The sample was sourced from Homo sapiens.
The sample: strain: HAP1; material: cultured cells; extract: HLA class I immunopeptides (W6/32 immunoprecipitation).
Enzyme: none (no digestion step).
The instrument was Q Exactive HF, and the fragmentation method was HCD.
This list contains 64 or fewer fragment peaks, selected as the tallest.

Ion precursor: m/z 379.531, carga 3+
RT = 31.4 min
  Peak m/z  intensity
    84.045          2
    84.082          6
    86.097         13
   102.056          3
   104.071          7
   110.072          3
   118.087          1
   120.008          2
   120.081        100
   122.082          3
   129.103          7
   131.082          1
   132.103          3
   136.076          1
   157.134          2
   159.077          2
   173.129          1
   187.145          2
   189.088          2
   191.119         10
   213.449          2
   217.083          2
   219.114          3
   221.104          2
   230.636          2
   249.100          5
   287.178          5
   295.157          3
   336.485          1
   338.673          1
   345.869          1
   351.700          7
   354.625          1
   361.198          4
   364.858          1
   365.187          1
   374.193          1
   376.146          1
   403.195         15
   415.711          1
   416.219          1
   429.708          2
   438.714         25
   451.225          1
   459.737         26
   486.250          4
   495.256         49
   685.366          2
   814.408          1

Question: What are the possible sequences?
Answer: FASEERREI [very high]

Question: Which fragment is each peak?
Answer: 84.045 immonium E-H2O, 86.097 immonium L/I, 102.056 immonium E, 120.081 immonium F, 131.082 int. AS-CO, 132.103 y1, 159.077 int. AS, 189.088 int. SE-CO, 191.119 a2, 217.083 int. SE, 219.114 b2, 287.178 y4++, 351.700 y5++, 416.219 y6++, 451.225 y7-NH3++, 459.737 y7++, 486.250 y8-H2O++, 495.256 y8++, 685.366 y5-NH3, 814.408 y6-NH3

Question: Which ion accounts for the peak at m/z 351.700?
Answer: m/z: 351.700 | Ion: y5++ | Description: the last 5 residues (ERREI), charge 2+

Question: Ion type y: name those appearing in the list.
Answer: y1, y4, y5, y6, y7 and y8.

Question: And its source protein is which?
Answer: Mediator of RNA polymerase II transcription subunit 30 (MED30, Q96HR3), residues 134 to 142.

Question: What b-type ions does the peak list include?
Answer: b2.